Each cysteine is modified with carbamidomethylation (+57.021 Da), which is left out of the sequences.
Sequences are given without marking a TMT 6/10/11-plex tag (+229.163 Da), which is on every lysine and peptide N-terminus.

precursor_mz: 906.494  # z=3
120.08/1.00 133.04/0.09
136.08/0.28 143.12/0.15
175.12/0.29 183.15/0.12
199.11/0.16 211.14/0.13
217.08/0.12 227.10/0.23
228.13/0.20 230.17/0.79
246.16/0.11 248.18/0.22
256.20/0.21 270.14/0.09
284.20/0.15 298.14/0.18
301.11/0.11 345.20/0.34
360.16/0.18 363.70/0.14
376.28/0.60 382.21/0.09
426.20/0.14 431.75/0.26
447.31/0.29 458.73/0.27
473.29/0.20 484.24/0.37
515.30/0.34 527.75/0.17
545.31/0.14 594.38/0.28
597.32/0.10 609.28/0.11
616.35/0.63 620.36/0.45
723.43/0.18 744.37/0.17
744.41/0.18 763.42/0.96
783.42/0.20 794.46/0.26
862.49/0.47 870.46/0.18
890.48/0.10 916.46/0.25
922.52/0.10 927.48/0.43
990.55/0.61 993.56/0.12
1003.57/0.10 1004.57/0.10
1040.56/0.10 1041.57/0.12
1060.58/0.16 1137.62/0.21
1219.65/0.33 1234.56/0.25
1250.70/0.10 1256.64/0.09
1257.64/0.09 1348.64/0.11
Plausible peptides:
1) VSEAFVQFLFTPEAQAEFAK [confident, 99%]
Molecular formula: C123[13C]8H195N25[15N]2O35
Calculated monoisotopic mass: 2716.4518 Da
Share of listed intensity explained: 52%
Bond coverage: 15 of 19
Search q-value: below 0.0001
Fragment annotation: {"376.28": "y1", "447.31": "y2", "594.38": "y3", "723.43": "y4", "794.46": "y5", "922.52": "y6", "993.56": "y7", "1219.65": "y9", "545.31": "b3", "616.35": "b4", "763.42": "b5", "862.49": "b6", "990.55": "b7", "1137.62": "b8", "1250.70": "b9", "199.11": "int. TP", "217.08": "int. SE", "227.10": "int. PE", "228.13": "int. VQ", "298.14": "int. PEA", "426.20": "int. PEAQ", "120.08": "immonium F", "230.17": "intact tag"}

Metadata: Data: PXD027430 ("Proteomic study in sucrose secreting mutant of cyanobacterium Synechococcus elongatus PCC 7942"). Taxon: Synechococcus elongatus PCC 7942 = FACHB-805. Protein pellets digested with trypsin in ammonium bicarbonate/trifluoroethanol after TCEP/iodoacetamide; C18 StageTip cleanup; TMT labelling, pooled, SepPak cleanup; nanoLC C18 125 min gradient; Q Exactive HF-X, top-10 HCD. Recorded for this sample: strain: PCC 7942. The peptides come from proteins digested with trypsin.